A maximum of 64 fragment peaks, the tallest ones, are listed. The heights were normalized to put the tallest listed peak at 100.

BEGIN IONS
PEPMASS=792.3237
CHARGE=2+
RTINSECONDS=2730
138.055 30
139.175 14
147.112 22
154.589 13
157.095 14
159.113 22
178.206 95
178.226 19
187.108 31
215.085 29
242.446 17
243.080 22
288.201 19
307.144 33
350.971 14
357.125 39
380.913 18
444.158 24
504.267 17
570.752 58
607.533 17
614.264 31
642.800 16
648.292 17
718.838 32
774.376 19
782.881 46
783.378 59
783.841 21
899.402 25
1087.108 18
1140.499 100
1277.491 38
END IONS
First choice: C(pyrocam)VNSPGSFRC(cam)EC(cam)K - more likely than not, 75%
Observed mass: 1582.633 Da
Annotated peaks: 147.11 is y1, 215.09 is a2, 243.08 is b2, 307.14 is y2, 357.13 is b3, 444.16 is b4, 570.75 is y9²⁺, 614.26 is y10²⁺, 899.40 is y6, 1140.50 is y9, 1277.49 is b11

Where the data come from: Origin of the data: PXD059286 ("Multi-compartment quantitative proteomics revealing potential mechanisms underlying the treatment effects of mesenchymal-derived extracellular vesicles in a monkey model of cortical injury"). Material from Macaca mulatta was analysed. The sample: material: depleted plasma; health: cortical injury of primary motor cortex; time: 14 days after injury (before second infusion). enzyme=trypsin. Acquisition details: instrument Orbitrap Fusion Lumos, fragmentation HCD.